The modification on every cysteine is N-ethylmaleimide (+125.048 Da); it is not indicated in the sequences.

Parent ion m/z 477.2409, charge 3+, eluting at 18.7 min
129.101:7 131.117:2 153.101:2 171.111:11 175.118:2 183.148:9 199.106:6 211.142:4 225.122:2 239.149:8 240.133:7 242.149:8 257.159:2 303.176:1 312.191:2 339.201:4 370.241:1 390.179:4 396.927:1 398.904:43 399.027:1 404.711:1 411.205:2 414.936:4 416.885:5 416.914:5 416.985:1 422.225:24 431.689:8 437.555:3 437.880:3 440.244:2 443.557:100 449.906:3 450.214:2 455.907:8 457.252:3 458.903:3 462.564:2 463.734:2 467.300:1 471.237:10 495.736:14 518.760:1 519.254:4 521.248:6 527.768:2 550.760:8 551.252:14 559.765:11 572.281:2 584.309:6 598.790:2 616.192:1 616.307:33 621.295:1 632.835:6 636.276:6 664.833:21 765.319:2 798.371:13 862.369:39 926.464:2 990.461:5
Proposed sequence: TPLQKPEDAM[+15.9949]QR
Posterior probability: 99%
Close rivals: none
PTMs: oxidation on M10 | Share of listed intensity explained: 68% | Bond coverage: 11 of 11 | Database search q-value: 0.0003 | Residues whose order the peaks leave open: none
Peak annotations: 171.111 = a2; 175.118 = y1; 199.106 = b2; 303.176 = y2; 312.191 = b3; 339.201 = internal PLQ; 370.241 = internal LQK; 411.205 = y10³⁺; 431.689 = y7²⁺; 440.244 = b4; 443.557 = y11³⁺; 450.214 = y3; 455.907 = precursor-CH4SO³⁺; 457.252 = y4-CH4SO; 463.734 = y8-CH4SO²⁺; 467.300 = internal PLQK; 471.237 = precursor-H2O³⁺; 495.736 = y8²⁺; 521.248 = y4; 527.768 = y9-CH4SO²⁺; 550.760 = y9-H2O²⁺; 551.252 = y9-NH3²⁺; 559.765 = y9²⁺; 572.281 = y5-CH4SO; 584.309 = y10-CH4SO²⁺; 616.307 = y10²⁺; 632.835 = y11-CH4SO²⁺; 636.276 = y5; 664.833 = y11²⁺; 765.319 = y6; 798.371 = y7-CH4SO; 862.369 = y7; 926.464 = y8-CH4SO; 990.461 = y8

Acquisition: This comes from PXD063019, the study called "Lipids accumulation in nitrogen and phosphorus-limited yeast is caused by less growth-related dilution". Organisms in this study: Yarrowia lipolytica and Rhodotorula toruloides. Recorded for this sample: strain: IFO0880; material: cells; method: label-free data-dependent acquisition, Orbitrap Fusion Lumos. The protease here was trypsin. The peptide ions were fragmented by HCD.